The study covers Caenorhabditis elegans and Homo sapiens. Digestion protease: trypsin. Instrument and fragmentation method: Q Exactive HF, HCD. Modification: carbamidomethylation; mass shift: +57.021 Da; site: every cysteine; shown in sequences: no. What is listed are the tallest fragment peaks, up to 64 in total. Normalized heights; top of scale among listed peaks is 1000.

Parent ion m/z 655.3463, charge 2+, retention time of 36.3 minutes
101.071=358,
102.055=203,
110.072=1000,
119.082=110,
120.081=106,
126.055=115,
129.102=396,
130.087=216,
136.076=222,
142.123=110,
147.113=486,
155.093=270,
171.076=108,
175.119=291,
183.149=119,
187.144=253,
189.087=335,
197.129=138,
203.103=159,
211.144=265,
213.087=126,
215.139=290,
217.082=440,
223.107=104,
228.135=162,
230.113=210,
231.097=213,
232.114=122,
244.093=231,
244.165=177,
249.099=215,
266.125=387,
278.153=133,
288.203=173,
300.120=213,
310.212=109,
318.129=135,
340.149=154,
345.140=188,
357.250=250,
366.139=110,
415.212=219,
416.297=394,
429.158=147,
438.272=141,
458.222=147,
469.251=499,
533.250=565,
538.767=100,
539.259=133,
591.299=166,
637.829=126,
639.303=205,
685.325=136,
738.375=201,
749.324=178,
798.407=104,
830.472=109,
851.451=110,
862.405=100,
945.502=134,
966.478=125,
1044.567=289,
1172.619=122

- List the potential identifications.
  HQVDEGLDLRK (very strong)

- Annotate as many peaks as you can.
  147.11 y1, 416.30 y3, 830.47 y7, 945.50 y8, 1044.57 y9, 1172.62 y10, 266.13 b2, 129.10 y1-H2O, 130.09 y1-NH3, 249.10 b2-NH3, 101.07 imm. Q, 102.06 imm. E, 110.07 imm. H

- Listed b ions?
  b2.

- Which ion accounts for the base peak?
  You are looking at imm. H at m/z 110.072, which corresponds to the immonium ion of histidine.

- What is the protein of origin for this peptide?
  Cullin-associated NEDD8-dissociated protein 1 (cand-1, G5ED41, Caenorhabditis elegans), residues 1113 to 1123.